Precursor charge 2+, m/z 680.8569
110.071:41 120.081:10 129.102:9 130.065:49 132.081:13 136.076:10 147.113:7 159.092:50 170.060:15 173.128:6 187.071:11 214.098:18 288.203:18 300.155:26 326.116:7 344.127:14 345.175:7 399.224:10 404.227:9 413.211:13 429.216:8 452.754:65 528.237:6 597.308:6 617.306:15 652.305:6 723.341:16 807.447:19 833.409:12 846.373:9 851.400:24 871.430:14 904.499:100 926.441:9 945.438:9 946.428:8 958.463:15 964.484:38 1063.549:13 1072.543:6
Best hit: [Gln->pyro-Glu]-QTMIPPLGHDLR (very strong, 99%)
Mods: cyclisation to pyroglutamate on the N-terminus
Molecular formula: C60H97N17O17S
Mass error: +1.7 ppm
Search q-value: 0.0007
From protein: Acyl-CoA thioesterase 4 (Acot4, D3ZIQ1)
Position in protein: 339-350
Observed mass: 1359.699 Da
Order taken from the database: Q1-M3, P6-L7, G8-D10, L11-R12
Peak annotations: y2 (288.203) | y5 (597.308) | y7 (807.447) | y7^2+ (404.227) | y8 (904.499) | y8^2+ (452.754) | b3 (344.127) | b3-H2O (326.116) | internal PPLGHD (617.306) | H immonium (110.071)
Probable second peptide in the scan: WWDNLNHLSPFVDHEK (3+), giving y1 (147.113) | y3 (413.211) | y4 (528.237) | y7 (871.430) | y8 (958.463)

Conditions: Taxonomy: Rattus norvegicus. Sample details: strain: BXH6 recombinant inbred; material: liver; genotype: wild type. The proteins had been digested by trypsin. Instrument and fragmentation method: Orbitrap Exploris 480, HCD.